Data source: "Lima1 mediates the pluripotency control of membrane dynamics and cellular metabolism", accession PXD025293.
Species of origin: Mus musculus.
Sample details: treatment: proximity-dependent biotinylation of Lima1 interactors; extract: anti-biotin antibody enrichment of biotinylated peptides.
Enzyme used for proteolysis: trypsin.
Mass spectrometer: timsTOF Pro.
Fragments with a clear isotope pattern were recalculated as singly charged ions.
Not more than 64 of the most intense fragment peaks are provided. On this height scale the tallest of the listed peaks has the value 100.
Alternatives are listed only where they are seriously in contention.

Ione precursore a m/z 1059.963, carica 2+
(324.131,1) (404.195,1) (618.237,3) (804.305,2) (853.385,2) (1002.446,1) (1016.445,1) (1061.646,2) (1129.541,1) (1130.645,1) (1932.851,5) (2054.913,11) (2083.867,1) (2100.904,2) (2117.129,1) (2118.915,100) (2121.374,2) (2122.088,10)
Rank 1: DAHM[+15.9949]FWWLYYATNPC[+57.0215]K
Match confidence: fairly confident, 90%
Modifications: oxidation on M4 and carbamidomethylation on C15; Explained intensity: 79%; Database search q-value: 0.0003; Protein's organism: Mus musculus; Measured neutral mass: 2117.911 Da; Residues whose order the peaks leave open: M4-F5, Y10-N13, P14-K16
Fragment ions: 324.13 b3, 404.20 y3, 618.24 b5, 804.31 b6, 853.39 y7, 1002.45 y15^2, 1016.45 y8, 1129.54 y9, 1932.85 y14, 2118.92 precursor